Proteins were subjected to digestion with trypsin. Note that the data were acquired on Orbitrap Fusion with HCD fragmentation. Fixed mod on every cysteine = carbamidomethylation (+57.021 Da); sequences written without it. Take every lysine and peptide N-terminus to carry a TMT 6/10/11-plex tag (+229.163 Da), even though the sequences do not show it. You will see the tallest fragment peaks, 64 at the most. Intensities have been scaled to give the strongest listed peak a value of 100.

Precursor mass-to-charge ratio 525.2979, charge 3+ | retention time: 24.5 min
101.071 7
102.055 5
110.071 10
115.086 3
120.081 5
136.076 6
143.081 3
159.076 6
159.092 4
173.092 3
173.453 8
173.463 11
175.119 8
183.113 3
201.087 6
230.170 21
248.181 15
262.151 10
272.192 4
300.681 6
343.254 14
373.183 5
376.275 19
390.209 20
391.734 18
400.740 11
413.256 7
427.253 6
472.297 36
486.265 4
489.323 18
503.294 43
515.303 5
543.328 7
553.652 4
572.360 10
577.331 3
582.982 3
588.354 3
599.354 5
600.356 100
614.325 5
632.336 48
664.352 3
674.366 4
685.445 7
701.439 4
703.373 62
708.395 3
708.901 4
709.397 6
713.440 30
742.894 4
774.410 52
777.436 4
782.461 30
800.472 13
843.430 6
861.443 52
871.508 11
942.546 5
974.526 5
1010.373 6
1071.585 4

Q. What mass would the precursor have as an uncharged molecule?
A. Multiplying (m/z − 1.00728) by 3 gives a neutral mass of 1572.872 Da.

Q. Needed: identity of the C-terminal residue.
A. It is arginine (R).

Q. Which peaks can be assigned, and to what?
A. [(175.12, "y(1) +R"), (262.15, "y(2) +S"), (390.21, "y(3) +Q"), (503.29, "y(4) +L"), (632.34, "y(5) +E"), (703.37, "y(6) +A"), (774.41, "y(7) +A"), (861.44, "y(8) +S"), (974.53, "y(9) +L"), (343.25, "b(1) +L"), (472.30, "b(2) +E"), (600.36, "b(3) +Q"), (713.44, "b(4) +L"), (800.47, "b(5) +S"), (871.51, "b(6) +A"), (942.55, "b(7) +A"), (1071.59, "b(8) +E"), (373.18, "y(3)-NH3"), (486.27, "y(4)-NH3"), (614.33, "y(5)-H2O"), (843.43, "y(8)-H2O"), (782.46, "b(5)-H2O"), (572.36, "a(3)"), (685.45, "a(4)"), (115.09, "internal AA-CO"), (143.08, "internal AA"), (159.08, "internal SA"), (173.09, "internal AE-CO"), (201.09, "internal AE"), (101.07, "immonium Q"), (102.06, "immonium E"), (230.17, "whole tag")]

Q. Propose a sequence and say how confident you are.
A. LEQLSAAELQSR
Confidence: 0.99

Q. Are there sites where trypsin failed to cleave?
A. None were missed.

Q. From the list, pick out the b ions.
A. b1, b2, b3, b4, b5, b6, b7 and b8.

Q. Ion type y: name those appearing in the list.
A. y1, y2, y3, y4, y5, y6, y7, y8 and y9.